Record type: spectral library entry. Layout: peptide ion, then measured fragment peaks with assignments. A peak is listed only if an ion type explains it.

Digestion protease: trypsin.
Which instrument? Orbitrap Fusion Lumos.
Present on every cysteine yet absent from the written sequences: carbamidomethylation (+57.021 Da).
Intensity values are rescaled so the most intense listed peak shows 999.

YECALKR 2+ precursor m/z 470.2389
[244.166, 46] = y(4)^2+
[293.116, 172] = b(2)
[303.212, 134] = y(2)
[324.198, 201] = y(5)^2+
[399.279, 74] = y(3)-NH3
[416.286, 111] = y(3)
[487.342, 222] = y(4)
[647.375, 999] = y(5)
[776.400, 398] = y(6)
ID confidence: 99%